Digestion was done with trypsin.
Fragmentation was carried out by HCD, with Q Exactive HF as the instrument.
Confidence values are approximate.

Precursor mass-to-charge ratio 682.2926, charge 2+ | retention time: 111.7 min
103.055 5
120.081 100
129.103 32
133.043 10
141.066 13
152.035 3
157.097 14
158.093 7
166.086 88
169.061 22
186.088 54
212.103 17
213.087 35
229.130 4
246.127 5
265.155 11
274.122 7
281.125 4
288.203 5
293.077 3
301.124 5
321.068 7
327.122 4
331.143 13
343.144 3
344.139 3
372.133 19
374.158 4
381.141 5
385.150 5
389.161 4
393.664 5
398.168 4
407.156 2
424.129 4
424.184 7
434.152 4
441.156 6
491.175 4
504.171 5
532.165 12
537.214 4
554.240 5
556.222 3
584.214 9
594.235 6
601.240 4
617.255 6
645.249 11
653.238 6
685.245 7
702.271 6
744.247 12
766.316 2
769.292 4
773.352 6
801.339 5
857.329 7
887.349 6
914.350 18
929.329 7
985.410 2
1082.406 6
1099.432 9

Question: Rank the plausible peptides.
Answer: ANPDPNC(cam)C(cam)LGVF (prob. 99%)

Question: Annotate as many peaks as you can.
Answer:
ion	m/z
immonium F	120.081
y1	166.086
b2	186.088
int. PD	213.087
int. GV-CO	129.103
b2-NH3	169.061
int. PNC(cam)	372.133
int. NP	212.103
int. GV	157.097
int. C(cam)LG	331.143
int. PDPNC(cam)C(cam)	744.247
int. PNC(cam)C(cam)	532.165
int. PNC(cam)C(cam)L	645.249
y2	265.155
immonium C(cam)	133.043
int. PDPNC(cam)	584.214
b10	1099.432
b8	929.329
a2	158.093
int. C(cam)L	274.122
int. NPDP	424.184
int. C(cam)C(cam)	321.068
int. PNC(cam)C(cam)LG	702.271
b10-NH3	1082.406
b4-NH3	381.141
int. C(cam)L-CO	246.127
b7	769.292
int. C(cam)C(cam)LG	491.175
b4	398.168
int. C(cam)C(cam)L	434.152

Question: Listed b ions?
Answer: b2, b4, b7, b8 and b10.